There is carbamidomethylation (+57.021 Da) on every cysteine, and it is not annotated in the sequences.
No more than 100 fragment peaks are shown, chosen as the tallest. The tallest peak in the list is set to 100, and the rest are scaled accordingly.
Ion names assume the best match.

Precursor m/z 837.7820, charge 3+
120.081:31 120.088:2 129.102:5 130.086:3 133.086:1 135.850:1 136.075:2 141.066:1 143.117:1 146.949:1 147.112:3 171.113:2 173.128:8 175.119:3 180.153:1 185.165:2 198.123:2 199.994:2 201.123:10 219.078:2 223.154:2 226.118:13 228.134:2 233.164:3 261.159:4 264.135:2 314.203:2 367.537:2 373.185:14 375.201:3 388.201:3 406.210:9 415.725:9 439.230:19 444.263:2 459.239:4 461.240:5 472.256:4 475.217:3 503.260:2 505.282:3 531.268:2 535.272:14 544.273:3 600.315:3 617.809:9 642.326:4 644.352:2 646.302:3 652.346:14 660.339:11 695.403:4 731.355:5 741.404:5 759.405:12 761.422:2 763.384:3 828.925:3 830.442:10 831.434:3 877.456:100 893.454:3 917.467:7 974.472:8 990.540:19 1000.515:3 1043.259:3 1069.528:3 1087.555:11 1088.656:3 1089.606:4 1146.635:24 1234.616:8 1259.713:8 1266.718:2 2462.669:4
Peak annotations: {"y1": 147.11, "y3": 406.21, "y4": 505.28, "y5": 652.35, "y7": 877.46, "y7++": 439.23, "y8": 990.54, "y9": 1089.61, "y10": 1146.64, "y11": 1259.71, "b2": 201.12, "b3": 314.20, "b4": 461.24, "b7": 660.34, "b8": 759.41, "b9": 830.44, "b10": 917.47, "y1-H2O": 129.10, "y1-NH3": 130.09, "y3-H2O": 388.20, "y6-NH3": 763.38, "b7-H2O": 642.33, "b8-CH4SO": 695.40, "b13-H2O": 1234.62, "a2": 173.13, "int. AV-CO": 143.12, "int. AV": 171.11, "int. PQ-CO": 198.12, "int. M(+15.99)A": 219.08, "int. PQ": 226.12, "int. VQ": 228.13, "int. FL-CO": 233.16, "int. FL": 261.16, "int. PQF": 373.19, "int. QFV": 375.20, "int. PQFV": 472.26, "int. QFVQ": 503.26, "int. PQFVQ": 600.32, "int. PQFVQM": 731.36, "imm F": 120.08}
Suggested sequence: SLLM(+15.99)AGAVASSTFLGVIPQFVQMK
Reliability: very high
Alternatives: nothing close
PTMs: oxidation on M4; Formula: C114H187N27O32S2; Calculated mass: 2510.3277 Da; Mass error: -1.4 ppm; Protein: Sideroflexin-4 (SFXN4, Q6P4A7); Precursor neutral mass: 2510.324 Da; Order not fixed by the main ion series: S1-L2, A5-A7, S11-F13, P18-Q19, Q22-M23

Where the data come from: The sample derives from Homo sapiens. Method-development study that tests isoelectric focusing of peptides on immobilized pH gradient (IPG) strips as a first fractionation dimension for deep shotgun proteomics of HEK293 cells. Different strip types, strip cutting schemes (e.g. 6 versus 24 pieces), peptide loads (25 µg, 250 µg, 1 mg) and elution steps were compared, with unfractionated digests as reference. Recorded for this sample: run type: fraction series; strain: HEK293; material: cells; dose: 1 mg peptide; fraction: 06. Cleavage enzyme: trypsin. The fragments were produced by HCD.